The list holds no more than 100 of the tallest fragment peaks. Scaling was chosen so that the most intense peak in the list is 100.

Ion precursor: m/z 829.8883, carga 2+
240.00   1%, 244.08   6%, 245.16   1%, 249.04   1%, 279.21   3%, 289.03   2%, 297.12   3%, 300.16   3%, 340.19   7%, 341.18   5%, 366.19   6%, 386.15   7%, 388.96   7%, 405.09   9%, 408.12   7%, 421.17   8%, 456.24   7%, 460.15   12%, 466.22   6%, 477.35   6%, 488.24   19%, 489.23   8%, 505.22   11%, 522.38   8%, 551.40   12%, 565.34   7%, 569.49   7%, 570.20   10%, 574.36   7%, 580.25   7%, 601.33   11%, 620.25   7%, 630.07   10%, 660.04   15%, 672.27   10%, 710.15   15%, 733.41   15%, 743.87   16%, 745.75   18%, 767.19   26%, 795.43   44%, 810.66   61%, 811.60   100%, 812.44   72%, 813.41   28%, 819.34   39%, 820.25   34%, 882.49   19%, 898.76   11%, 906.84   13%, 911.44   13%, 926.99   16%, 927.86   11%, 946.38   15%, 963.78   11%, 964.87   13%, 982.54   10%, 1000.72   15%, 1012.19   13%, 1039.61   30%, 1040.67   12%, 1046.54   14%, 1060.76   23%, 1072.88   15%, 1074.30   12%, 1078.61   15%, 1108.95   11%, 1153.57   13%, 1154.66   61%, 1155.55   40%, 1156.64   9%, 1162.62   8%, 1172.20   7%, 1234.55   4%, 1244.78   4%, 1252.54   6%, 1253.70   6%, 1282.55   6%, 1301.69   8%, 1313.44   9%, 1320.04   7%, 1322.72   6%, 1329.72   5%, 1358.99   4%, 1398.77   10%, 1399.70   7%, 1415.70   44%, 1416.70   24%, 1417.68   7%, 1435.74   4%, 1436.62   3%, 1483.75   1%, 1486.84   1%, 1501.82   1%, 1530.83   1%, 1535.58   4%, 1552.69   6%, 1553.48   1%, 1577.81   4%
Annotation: 522.38 is y4 | 819.34 is y7 +SPI | 982.54 is y8 +Y | 1039.61 is y9 +G | 1154.66 is y10 +D | 1253.70 is y11 +V | 505.22 is b5 | 620.25 is b6 +D | 1415.70 is b13 | 488.24 is b5-NH3 | 1282.55 is b12-H2O | 477.35 is a5 | 489.23 is b5-NH3 M+1 | 1040.67 is y9 M+1 | 1155.55 is y10 M+1 | 1416.70 is b13 M+1
Top hit: YGANVDGYSPIYDPK
Probability correct: 99%
Runners-up: -
Formula: C76H107N17O25
Mass error: -0.2 ppm
Intensity explained: 25%
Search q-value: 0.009

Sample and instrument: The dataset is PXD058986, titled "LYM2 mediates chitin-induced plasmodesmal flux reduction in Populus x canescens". Taxonomy: Populus tremula x Populus alba. The peptides result from digestion with trypsin. Which instrument? LTQ Orbitrap Velos. Fragment masses are of low resolution, good to about 0.5 m/z.